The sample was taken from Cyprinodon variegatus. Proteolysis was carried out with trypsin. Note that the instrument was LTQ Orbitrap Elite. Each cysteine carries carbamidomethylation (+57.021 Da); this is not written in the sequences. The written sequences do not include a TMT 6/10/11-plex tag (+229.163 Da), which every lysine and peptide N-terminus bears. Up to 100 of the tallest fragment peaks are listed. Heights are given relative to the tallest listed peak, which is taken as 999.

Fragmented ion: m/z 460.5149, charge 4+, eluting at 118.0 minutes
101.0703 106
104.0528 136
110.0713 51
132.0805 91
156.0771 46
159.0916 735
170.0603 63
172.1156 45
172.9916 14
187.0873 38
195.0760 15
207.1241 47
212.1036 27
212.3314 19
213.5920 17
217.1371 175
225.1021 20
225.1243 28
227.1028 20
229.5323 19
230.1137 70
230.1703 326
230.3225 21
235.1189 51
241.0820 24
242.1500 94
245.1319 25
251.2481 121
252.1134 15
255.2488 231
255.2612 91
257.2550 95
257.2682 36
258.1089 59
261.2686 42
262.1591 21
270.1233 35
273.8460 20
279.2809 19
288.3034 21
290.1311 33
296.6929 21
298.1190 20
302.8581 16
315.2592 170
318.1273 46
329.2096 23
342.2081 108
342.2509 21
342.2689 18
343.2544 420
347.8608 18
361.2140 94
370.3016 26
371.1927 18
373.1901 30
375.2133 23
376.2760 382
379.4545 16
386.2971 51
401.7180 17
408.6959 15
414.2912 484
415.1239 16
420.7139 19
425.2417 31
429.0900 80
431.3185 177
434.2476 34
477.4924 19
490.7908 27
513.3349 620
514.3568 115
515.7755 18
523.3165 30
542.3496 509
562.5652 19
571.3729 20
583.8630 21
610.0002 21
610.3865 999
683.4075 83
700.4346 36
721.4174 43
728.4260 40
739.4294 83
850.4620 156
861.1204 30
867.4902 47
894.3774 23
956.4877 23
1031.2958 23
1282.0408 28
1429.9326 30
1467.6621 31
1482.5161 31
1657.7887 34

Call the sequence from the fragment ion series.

The neutral mass is 1838.030 Da for the 4+ precursor at m/z 460.5149.

We read the y series from the C-terminus, starting from water plus a proton (19.018):
y1 376.2760: +357.2582 = K(+229.16)
y2 513.3349: +137.0589 = H
y3 610.3865: +97.0516 = P
y4 739.4294: +129.0429 = E
y5 867.4902: +128.0608 = Q
The last y ion falls 971.55 short of MH+, which corresponds to a gap that this step does not resolve

b series, N-terminal end first, starting from the mass of a proton (1.007):
b1 343.2544: +342.2471 = L/I with the terminal +229.16
b2 414.2912: +71.0368 = A
b3 542.3496: +128.0584 = Q
b4 728.4260: +186.0764 = W

The complement of y 867.4902 lies 244.13 from b 728.4260: perhaps F + P, or L/I + M (order unknown)

Result: LAQW[gap 244.13]QEPHK, incomplete where a mass is shown. L stands for leucine or isoleucine, which have the same mass.

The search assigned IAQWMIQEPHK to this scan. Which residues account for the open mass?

244.13: MI, 244.125 by calculation
Total: 1838.028 Da calculated, 1838.030 Da from the precursor.

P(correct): 0.99
Peak labels: [(376.2760, "y1"), (513.3349, "y2"), (610.3865, "y3"), (739.4294, "y4"), (867.4902, "y5"), (434.2476, "y5^2"), (490.7908, "y6^2"), (343.2544, "b1"), (414.2912, "b2"), (542.3496, "b3"), (728.4260, "b4"), (721.4174, "y4-H2O"), (361.2140, "y4-H2O^2"), (850.4620, "y5-NH3"), (425.2417, "y5-H2O^2"), (315.2592, "a1"), (386.2971, "a2"), (514.3568, "a3"), (700.4346, "a4"), (207.1241, "int. PH-CO"), (217.1371, "int. MI-CO"), (227.1028, "int. EP"), (230.1137, "int. QE-CO"), (235.1189, "int. PH"), (242.1500, "int. IQ"), (245.1319, "int. MI"), (258.1089, "int. QE"), (290.1311, "int. WM-CO"), (318.1273, "int. WM"), (371.1927, "int. IQE"), (373.1901, "int. MIQ"), (101.0703, "immonium Q"), (104.0528, "immonium M"), (110.0713, "immonium H"), (159.0916, "immonium W"), (230.1703, "cleaved tag")]